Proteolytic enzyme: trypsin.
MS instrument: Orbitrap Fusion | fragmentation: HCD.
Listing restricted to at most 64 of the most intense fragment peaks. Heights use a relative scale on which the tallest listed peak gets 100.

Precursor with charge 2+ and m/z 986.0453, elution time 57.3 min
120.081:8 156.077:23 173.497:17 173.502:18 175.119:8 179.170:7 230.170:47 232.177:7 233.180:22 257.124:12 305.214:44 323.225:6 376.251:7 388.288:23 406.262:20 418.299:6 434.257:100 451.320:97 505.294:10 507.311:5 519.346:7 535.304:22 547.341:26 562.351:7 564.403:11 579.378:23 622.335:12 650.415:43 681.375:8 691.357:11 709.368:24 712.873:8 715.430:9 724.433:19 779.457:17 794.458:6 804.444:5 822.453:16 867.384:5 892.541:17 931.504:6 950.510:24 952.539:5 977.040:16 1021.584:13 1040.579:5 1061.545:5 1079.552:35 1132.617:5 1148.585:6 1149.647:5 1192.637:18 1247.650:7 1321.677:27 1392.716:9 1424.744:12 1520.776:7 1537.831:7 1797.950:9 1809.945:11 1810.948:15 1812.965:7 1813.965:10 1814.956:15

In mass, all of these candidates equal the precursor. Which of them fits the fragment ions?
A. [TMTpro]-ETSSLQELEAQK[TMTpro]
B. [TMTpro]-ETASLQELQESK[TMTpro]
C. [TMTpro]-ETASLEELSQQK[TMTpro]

Answer: A
A count of matched b and y ions gives 19 for A, 5 for B and 8 for C.

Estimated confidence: 99%
Interpreted peaks: 305.214: intact tag, 406.262: a1, 434.257: b1, 451.320: y1, 507.311: a2, 535.304: b2, 562.351: y2-NH3, 579.378: y2, 622.335: b3, 650.415: y3, 681.375: a4, 691.357: b4-H2O, 709.368: b4, 779.457: y4, 794.458: a5, 804.444: b5-H2O, 822.453: b5, 892.541: y5, 950.510: b6, 977.040: precursor-H2O++, 1021.584: y6, 1061.545: b7-H2O, 1079.552: b7, 1132.617: y7-NH3, 1149.647: y7, 1192.637: b8, 1321.677: b9, 1392.716: b10, 1520.776: b11, 1537.831: y11